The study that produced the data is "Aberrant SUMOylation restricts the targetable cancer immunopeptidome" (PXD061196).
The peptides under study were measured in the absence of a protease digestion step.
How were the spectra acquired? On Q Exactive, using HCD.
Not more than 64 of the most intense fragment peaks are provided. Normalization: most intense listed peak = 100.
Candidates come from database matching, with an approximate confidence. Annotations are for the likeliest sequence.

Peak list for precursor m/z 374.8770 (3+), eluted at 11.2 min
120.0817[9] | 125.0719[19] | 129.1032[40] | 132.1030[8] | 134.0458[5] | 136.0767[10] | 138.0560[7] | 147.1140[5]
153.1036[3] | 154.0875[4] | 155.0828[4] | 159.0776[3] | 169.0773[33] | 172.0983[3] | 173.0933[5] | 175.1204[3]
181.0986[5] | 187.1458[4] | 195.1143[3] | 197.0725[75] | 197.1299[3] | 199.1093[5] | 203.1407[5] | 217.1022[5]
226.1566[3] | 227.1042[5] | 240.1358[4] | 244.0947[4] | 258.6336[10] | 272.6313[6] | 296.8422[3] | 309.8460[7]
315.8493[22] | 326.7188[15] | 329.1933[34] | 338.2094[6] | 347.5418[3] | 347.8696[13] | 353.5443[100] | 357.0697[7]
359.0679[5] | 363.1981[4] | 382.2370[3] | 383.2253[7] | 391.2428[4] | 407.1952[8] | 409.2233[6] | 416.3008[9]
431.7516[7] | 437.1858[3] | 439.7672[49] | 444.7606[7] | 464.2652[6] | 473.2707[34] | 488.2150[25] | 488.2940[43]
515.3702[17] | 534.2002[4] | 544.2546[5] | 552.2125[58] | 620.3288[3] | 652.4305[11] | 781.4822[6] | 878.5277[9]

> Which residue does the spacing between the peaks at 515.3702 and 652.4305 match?
The step is 137.0603; histidine (H) has residue mass 137.0589 and matches it.

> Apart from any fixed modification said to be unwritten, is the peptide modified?
Yes, specifically oxidation on M1.

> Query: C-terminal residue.
L/I (leucine or isoleucine).

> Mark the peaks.
y1 at 132.10, b2-CH4SO at 181.10, a2 at 217.10, y5++ at 326.72, precursor-CH4SO+++ at 353.54, y6-H2O++ at 382.24, y6++ at 391.24, b4-CH4SO at 407.20, y3 at 416.30, y7++ at 439.77, y8++ at 488.29, y4 at 515.37, b5-CH4SO at 544.25, y5 at 652.43, y7 at 878.53

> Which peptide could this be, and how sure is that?
M(+15.99)PPEHVRKI, high, 99%

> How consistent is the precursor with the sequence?
A theoretical m/z of 374.8745 puts the error at +6.8 ppm.

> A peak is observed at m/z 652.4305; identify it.
The annotation at m/z 652.4305 is y5, which stands for the last 5 residues (HVRKI), charge 1+.

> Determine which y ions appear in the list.
y1, y3, y4, y5, y6, y7 and y8.